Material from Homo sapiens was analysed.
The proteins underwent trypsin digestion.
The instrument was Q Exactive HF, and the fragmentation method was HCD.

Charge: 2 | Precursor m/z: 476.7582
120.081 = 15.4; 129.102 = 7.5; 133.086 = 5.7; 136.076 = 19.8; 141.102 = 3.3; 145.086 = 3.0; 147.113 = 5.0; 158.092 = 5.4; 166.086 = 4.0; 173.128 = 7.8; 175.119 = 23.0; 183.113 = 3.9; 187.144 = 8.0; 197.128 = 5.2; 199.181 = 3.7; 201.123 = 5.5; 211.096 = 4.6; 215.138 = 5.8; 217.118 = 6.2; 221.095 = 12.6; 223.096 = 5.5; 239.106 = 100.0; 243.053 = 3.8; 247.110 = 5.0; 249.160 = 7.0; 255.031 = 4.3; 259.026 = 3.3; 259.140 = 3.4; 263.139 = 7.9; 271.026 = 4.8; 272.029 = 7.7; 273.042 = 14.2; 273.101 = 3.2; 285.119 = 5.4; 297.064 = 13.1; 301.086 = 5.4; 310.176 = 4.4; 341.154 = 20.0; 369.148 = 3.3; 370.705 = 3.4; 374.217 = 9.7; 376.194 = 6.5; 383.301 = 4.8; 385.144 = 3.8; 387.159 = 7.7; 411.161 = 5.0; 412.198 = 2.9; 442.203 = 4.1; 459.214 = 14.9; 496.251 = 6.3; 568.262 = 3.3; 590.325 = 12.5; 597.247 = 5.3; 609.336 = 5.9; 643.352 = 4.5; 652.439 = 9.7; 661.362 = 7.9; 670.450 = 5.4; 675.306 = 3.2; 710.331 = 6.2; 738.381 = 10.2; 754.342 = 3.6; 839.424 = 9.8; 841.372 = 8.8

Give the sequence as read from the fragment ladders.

Precursor record: m/z 476.7582 | charge 2+ | neutral mass 951.502 Da.

y ladder, starting at 19.018 for water plus a proton, read from the C-terminus:
y1 175.119: +156.101 = R
y? 496.251: +321.132 = a gap of unknown composition
y? 609.336: +113.085 = L/I
y? 738.381: +129.045 = E
y? 839.424: +101.043 = T
MH+ exceeds the last y ion by 113.09, corresponding to L/I

Result: LTEL<gap 321.132>R, incomplete where a mass is shown. I and L are not distinguished.

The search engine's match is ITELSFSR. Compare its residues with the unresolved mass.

The gap of 321.132 is SFS, calculated 321.132.
Its calculated mass is 951.503 Da, and the precursor gives 951.502.

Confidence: firm
Peaks accounted for: [(120.08, "imm F"), (158.09, "y1-NH3"), (175.12, "y1"), (187.14, "a2"), (197.13, "b2-H2O"), (215.14, "b2"), (496.25, "y4"), (609.34, "y5"), (738.38, "y6"), (839.42, "y7")]